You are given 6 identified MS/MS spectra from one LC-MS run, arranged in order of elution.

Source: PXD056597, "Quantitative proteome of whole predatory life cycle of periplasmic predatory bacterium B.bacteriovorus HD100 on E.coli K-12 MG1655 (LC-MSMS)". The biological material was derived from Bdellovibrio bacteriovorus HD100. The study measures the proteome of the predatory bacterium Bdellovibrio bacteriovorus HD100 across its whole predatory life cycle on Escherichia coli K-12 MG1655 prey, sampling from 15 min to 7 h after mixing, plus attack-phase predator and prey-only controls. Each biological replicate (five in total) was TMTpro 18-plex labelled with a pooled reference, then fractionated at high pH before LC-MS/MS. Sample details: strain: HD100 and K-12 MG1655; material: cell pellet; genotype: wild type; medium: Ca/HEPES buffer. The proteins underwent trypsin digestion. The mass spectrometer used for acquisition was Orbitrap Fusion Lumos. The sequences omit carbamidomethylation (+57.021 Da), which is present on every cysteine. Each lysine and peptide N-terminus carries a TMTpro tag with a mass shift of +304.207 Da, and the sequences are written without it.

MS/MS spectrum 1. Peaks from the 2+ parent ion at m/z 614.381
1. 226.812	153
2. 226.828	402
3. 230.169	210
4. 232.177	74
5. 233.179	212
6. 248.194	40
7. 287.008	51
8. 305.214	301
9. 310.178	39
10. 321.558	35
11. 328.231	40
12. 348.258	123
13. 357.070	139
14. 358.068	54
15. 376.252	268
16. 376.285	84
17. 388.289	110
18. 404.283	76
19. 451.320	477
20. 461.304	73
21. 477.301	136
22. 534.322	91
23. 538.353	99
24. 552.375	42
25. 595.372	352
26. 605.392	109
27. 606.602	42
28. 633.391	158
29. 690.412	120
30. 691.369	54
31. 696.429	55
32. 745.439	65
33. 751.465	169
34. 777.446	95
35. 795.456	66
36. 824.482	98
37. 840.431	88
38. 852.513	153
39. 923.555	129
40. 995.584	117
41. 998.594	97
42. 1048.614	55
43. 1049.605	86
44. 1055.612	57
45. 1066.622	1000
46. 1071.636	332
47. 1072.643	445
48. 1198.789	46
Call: ATGVGSK
ID confidence: 99%
Intensity explained: 36%
Protein match: Copper-transporting ATPase copA (copA, Q6ML02)
Protein positions: 305-311
Protein's organism: Bdellovibrio bacteriovorus
Marked peaks: 305.214 cleaved tag | 348.258 a1 | 376.252 b1 | 451.320 y1 | 477.301 b2 | 534.322 b3 | 538.353 y2 | 595.372 y3 | 605.392 a4 | 633.391 b4 | 690.412 b5 | 751.465 y5 | 777.446 b6 | 852.513 y6

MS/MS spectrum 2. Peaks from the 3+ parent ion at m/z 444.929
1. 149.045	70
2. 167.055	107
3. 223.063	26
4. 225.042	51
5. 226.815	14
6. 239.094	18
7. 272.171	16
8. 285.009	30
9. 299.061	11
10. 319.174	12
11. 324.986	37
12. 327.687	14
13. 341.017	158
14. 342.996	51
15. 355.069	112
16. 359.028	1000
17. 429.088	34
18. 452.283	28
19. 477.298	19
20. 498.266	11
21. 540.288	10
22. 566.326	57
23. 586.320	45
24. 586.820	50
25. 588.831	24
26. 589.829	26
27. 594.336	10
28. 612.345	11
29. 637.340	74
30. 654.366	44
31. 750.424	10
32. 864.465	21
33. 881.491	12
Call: FNLPERPR
ID confidence: 90%
Intensity explained: 13%
Protein match: UvrABC system protein C (uvrC, Q6MKS2)
Protein positions: 394-401
Protein's organism: Bdellovibrio bacteriovorus
Marked peaks: 272.171 y2 | 319.174 y5-NH3++ | 327.687 y5++ | 452.283 b1 | 540.288 y4-NH3 | 566.326 b2 | 637.340 y5-NH3 | 654.366 y5 | 750.424 y6-NH3 | 864.465 y7-NH3 | 881.491 y7

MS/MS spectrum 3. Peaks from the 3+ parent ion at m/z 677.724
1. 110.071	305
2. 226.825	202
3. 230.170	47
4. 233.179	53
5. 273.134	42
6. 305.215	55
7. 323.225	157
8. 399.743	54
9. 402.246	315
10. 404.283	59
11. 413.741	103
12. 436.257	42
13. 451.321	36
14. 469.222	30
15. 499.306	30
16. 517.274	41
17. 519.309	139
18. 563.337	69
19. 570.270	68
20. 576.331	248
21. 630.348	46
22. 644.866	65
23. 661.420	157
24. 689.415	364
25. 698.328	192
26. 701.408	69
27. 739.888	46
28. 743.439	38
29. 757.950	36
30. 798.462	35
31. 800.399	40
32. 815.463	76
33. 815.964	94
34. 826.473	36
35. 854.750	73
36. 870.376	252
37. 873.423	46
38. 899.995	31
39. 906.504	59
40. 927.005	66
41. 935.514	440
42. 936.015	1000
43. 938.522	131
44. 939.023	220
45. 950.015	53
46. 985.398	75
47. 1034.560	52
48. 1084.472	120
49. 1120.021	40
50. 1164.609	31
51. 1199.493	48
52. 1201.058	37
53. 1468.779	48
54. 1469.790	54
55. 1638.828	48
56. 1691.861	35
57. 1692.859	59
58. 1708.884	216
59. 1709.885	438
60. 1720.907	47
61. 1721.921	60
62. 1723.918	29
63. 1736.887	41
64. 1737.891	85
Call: MKEQYLIDQVR
ID confidence: 90%
Intensity explained: 15%
Protein match: Chromosome partition protein Smc (smc, Q6MNS9)
Protein positions: 948-958
Protein's organism: Bdellovibrio bacteriovorus
Marked peaks: 305.215 cleaved tag | 402.246 y3 | 436.257 b1 | 499.306 b3++ | 517.274 y4 | 563.337 b4++ | 630.348 y5 | 644.866 b5++ | 701.408 b6++ | 743.439 y6 | 757.950 b7++ | 798.462 y10++ | 815.463 b8++ | 815.964 b8++ isotope | 906.504 y7 | 1034.560 y8

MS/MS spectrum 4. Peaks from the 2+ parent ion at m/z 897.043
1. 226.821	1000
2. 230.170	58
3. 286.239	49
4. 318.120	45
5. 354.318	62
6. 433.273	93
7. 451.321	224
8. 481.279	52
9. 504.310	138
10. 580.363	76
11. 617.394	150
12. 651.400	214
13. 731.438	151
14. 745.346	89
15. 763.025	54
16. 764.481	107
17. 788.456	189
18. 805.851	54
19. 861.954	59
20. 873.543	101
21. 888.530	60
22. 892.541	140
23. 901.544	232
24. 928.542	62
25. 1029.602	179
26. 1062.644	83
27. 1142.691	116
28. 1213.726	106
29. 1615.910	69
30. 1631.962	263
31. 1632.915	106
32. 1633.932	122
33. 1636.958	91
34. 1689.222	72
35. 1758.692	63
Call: GAALNGIQIAEK
ID confidence: 99%
Intensity explained: 50%
Protein match: Aspartate-semialdehyde dehydrogenase (asd, Q6MQI2)
Protein positions: 311-322
Protein's organism: Bdellovibrio bacteriovorus
Marked peaks: 433.273 b2 | 451.321 y1 | 504.310 b3 | 580.363 y2 | 617.394 b4 | 651.400 y3 | 731.438 b5 | 764.481 y4 | 788.456 b6 | 873.543 a7 | 888.530 parent-NH3++ | 892.541 y5 | 901.544 b7 | 1029.602 b8 | 1062.644 y7 | 1142.691 b9 | 1213.726 b10

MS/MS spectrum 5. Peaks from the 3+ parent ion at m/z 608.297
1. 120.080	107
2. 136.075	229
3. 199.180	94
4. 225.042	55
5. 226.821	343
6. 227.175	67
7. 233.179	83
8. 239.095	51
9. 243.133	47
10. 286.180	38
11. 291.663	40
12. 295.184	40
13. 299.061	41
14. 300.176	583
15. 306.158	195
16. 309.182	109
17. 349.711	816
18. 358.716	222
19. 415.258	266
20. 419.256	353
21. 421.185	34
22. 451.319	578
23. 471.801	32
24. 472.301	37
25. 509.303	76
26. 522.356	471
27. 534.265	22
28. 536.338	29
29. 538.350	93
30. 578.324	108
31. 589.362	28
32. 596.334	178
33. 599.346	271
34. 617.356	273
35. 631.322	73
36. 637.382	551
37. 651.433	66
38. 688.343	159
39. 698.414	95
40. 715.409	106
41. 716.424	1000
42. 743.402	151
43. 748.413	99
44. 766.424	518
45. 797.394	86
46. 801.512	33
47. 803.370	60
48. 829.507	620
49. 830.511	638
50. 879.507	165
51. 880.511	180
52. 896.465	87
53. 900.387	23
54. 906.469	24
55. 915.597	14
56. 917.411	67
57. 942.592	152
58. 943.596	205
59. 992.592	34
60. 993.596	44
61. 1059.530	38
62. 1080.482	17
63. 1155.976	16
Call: GFSFYNDGPLDMR
ID confidence: 90%
Intensity explained: 14%
Protein match: Ribosomal RNA small subunit methyltransferase H (rsmH, P62469)
Protein positions: 143-155
Protein's organism: Bdellovibrio bacteriovorus
Marked peaks: 120.080 Imm-F | 136.075 Imm-Y | 306.158 y2 | 421.185 y3 | 509.303 b2 | 534.265 y4 | 578.324 b3-H2O | 596.334 b3 | 631.322 y5 | 688.343 y6 | 715.409 a4 | 743.402 b4 | 803.370 y7 | 900.387 y8-NH3 | 906.469 b5 | 917.411 y8 | 1080.482 y9
Apparently also in the isolation window: NPTVLLIEDAK (3+, m/z 607.70): 451.319 y1 | 522.356 y2 | 617.356 b3 | 637.382 y3 | 716.424 b4 | 766.424 y4 | 829.507 b5 | 879.507 y5 | 942.592 b6 | 992.592 y6

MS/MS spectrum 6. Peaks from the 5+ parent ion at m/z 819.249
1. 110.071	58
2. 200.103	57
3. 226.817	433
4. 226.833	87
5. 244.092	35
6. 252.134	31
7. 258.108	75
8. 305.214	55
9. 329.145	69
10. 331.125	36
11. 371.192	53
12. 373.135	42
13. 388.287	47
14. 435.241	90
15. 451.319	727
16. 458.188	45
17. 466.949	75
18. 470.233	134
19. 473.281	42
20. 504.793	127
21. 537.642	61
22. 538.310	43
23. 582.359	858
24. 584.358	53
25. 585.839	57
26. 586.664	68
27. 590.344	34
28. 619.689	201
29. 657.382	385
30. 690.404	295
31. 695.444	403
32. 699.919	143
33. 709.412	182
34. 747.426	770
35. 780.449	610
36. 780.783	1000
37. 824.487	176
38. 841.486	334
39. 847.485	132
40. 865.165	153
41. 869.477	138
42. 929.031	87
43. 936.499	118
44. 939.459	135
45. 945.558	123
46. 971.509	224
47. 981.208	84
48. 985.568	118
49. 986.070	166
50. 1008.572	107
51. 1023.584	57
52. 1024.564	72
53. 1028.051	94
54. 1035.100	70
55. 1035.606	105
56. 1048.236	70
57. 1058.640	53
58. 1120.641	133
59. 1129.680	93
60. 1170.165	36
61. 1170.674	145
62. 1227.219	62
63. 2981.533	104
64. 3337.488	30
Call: AENLHPKPDFVIVGNVISASNEEAQELMK
ID confidence: 99%
Intensity explained: 73%
Protein match: Mpl protein (mpl, Q6MLQ5)
Protein positions: 43-71
Protein's organism: Bdellovibrio bacteriovorus
Marked peaks: 110.071 Imm-H | 200.103 int. AQ | 244.092 int. EN | 258.108 int. QE | 305.214 cleaved tag | 329.145 int. EAQ | 331.125 int. SNE | 371.192 int. QEL | 373.135 int. NEE | 435.241 b5++ | 451.319 y1 | 458.188 int. EEAQ | 466.949 b7+++ | 537.642 b9+++ | 582.359 y2 | 586.664 b10+++ | 619.689 b11+++ | 657.382 b12+++ | 690.404 b13+++ | 695.444 y3 | 699.919 b7++ | 709.412 b14+++ | 747.426 b15+++ | 780.449 b16+++ | 780.783 b16+++ isotope | 824.487 y4 | 841.486 a5 | 869.477 b5 | 929.031 b11++ | 985.568 b12++ | 986.070 b12++ isotope | 1023.584 y6 | 1035.100 b13++ | 1035.606 b13++ isotope | 1120.641 b15++ | 1170.165 b16++